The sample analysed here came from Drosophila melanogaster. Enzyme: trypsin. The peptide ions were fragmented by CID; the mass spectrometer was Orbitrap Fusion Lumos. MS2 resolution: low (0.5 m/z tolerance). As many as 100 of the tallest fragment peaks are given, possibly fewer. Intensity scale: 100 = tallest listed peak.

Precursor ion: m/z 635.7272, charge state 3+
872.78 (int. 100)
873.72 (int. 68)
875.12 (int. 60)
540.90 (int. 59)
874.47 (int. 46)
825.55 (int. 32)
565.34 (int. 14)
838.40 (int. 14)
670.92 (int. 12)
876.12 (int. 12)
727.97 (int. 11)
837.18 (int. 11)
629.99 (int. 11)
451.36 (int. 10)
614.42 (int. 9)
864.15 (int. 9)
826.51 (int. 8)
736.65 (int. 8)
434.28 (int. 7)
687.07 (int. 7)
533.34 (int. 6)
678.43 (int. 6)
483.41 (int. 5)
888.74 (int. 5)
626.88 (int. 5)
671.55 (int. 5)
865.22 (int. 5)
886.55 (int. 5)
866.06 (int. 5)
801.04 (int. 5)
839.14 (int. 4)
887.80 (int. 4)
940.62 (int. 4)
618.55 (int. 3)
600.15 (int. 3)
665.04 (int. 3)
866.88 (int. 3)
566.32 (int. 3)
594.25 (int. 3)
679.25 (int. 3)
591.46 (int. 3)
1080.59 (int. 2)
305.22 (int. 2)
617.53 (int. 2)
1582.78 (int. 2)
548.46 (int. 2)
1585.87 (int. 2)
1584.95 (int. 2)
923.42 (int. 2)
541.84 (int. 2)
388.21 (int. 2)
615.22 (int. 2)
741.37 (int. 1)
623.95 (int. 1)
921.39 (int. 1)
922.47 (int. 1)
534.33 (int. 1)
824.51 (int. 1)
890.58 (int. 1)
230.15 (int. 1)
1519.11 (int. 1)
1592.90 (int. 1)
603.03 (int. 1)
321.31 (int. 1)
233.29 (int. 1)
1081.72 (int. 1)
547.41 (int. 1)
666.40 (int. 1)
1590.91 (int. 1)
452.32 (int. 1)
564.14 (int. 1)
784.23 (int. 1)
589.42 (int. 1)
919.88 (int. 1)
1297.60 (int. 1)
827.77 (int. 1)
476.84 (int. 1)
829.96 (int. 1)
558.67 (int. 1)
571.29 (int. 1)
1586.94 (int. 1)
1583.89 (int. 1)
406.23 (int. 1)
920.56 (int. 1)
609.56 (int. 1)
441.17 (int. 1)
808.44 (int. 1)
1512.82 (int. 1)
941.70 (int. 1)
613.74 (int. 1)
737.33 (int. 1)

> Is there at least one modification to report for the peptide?
Yes. Modification entry: a TMTpro tag on the N-terminus, a TMTpro tag on K3 and a TMTpro tag on K8.

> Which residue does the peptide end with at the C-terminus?
Lysine (K).

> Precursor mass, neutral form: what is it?
1904.160 Da, where the mass equals 3 times (m/z − 1.00728).

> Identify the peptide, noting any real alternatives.
[+304.2071]-EVK[+304.2071]DFLNK[+304.2071]
Chance of being right: 99%

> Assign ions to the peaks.
b1+ (434.28) | y1+ (451.36) | y1+ isotope (452.32) | b3++ (483.41) | b2+ (533.34) | b2+ isotope (534.33) | b4++ (540.90) | y2+ (565.34) | y2+ isotope (566.32) | b5++ (614.42) | prec-H2O+++ (629.99) | b6++ (670.92) | y3+ (678.43) | y3+ isotope (679.25) | y6++ (687.07) | y7++ (736.65) | y4+ (825.55) | y4+ isotope (826.51) | y5+ (940.62) | y5+ isotope (941.70) | b4+ (1080.59) | b4+ isotope (1081.72)

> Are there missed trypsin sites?
1 left uncut: after K3.

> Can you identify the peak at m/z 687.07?
Peak at m/z 687.07, assigned y6++: the last 6 residues (KDFLNK), charge 2+.